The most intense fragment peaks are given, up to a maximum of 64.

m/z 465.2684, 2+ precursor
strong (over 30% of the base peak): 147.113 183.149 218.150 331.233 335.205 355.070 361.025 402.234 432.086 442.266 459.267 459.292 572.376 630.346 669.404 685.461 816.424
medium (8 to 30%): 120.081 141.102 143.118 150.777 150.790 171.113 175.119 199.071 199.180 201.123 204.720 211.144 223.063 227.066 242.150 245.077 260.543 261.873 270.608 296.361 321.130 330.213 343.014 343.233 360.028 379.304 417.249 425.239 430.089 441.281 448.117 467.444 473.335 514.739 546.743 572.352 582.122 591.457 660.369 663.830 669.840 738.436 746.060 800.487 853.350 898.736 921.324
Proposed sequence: EDLLQLAK, secure, 99%
Modified residues: none
Theoretical neutral mass: 928.5229 Da
Precursor mass error: -0.8 ppm
Intensity explained: 33%
Backbone bonds with an ion: 7 of 7
Protein: histone deacetylase (CHLRE_11g467785v5, A0A2K3D807)
Residues: 535-542
Neutral mass: 928.522 Da
Marked peaks: 147.11 is y1+, 201.12 is y2-NH3+, 218.15 is y2+, 227.07 is b2-H2O+, 245.08 is b2+, 331.23 is y3+, 343.23 is y6++, 441.28 is y4-H2O+, 442.27 is y4-NH3+, 459.29 is y4+, 572.38 is y5+, 685.46 is y6+, 800.49 is y7+

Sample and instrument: Taxon: Chlamydomonas reinhardtii. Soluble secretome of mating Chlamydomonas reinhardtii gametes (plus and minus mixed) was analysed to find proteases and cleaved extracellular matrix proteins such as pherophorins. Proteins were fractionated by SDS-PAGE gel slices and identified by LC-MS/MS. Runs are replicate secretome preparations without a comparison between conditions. Sample conditions: material: soluble secretome of mating gametes; extract: SDS-PAGE gel slice, tryptic digest. Protease for the digest: trypsin. Source instrument: Orbitrap Fusion.